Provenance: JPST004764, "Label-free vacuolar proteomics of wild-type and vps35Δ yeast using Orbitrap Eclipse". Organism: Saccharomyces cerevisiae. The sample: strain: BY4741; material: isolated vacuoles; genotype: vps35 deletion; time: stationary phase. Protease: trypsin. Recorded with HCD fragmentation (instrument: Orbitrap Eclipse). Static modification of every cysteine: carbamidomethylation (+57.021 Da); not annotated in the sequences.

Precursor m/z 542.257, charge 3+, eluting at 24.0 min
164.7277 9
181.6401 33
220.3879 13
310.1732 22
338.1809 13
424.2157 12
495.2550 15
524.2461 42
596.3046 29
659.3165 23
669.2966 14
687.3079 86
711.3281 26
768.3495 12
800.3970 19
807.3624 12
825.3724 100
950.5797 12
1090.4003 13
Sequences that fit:
1) SLHADYIGGDTANYK (prob. 99%)
Share of listed intensity explained: 84% | Cleavages seen: 10 of 14 | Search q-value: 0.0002 | Observed mass: 1623.749 Da | Termini: one end was not made by the enzyme | Stretches of unproven order: S1-H3, A4-D5, Y14-K15
Marked peaks:
310.17	y2
424.22	y3
495.26	y4
596.30	y5
711.33	y6
768.35	y7
825.37	y8
338.18	b3
524.25	b5
687.31	b6
800.40	b7
807.36	y8-H2O
669.30	b6-H2O
659.32	a6